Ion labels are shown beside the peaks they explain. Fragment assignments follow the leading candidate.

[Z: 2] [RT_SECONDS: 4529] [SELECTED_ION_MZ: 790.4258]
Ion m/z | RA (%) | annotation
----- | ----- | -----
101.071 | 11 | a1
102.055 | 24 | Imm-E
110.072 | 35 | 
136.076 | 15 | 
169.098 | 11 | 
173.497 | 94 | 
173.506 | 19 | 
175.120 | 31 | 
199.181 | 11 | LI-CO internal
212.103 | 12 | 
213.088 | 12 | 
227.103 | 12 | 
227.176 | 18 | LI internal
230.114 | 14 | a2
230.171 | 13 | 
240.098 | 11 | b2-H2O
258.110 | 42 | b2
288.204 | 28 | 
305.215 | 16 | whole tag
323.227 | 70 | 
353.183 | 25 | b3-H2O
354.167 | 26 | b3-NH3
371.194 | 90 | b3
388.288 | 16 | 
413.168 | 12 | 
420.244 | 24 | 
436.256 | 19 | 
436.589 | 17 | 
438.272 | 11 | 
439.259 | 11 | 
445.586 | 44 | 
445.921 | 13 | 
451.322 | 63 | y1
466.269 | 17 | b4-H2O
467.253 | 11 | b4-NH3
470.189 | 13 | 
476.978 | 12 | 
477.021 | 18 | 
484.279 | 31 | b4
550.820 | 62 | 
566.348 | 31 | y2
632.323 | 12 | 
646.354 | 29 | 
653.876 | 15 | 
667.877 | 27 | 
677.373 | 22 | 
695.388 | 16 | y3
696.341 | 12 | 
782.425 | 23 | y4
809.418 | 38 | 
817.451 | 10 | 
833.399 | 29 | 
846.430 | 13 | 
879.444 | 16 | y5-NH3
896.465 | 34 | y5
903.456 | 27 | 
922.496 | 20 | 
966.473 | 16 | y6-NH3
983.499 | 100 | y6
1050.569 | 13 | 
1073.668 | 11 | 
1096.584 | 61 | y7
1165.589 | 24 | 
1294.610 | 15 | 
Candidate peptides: {"QELILSNSEDK[+304.2071]": "99%"}
Modified residues: a TMTpro tag on K11; Monoisotopic mass: 1578.8426 Da; Precursor mass error: -3.5 ppm; Bonds covered: 9 of 10; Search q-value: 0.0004; Protein match: Coatomer subunit alpha (Copa, Q8CIE6); Residues: 261-271; Taxon: Mus musculus; Precursor neutral mass: 1578.837 Da; Residues whose order the peaks leave open: Q1-E2

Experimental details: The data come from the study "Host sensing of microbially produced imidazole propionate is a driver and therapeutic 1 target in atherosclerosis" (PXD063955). Species: Mus musculus. Protein cleavage by trypsin. Peptides were fragmented with HCD and the spectra were recorded on Orbitrap Fusion.